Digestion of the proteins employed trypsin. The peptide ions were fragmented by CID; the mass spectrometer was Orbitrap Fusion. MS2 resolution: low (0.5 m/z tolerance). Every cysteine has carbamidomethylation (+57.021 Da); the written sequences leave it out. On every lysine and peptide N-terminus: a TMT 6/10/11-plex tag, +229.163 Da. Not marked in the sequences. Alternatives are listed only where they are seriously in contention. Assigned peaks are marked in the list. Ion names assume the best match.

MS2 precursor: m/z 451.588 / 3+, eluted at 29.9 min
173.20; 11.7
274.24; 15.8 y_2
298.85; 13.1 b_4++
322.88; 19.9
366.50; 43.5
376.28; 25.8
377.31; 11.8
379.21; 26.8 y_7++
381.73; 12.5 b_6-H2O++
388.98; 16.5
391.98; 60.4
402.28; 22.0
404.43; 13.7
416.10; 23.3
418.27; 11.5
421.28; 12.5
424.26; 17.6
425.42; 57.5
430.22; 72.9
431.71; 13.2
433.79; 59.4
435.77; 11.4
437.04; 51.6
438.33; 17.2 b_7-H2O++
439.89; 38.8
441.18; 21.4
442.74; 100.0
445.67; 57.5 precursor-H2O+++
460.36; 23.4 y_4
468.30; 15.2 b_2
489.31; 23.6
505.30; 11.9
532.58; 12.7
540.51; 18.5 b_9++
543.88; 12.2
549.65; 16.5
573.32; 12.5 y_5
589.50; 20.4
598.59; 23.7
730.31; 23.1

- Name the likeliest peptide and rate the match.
  THAGPSLGEVR, high, 95%

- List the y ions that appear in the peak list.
  y2, y4, y5 and y7.

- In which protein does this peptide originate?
  Programmed cell death protein 7 (PDCD7, Q8N8D1), residues 165 to 175.

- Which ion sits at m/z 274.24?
  Peak at m/z 274.24, assigned y_2: the last 2 residues (VR), charge 1+.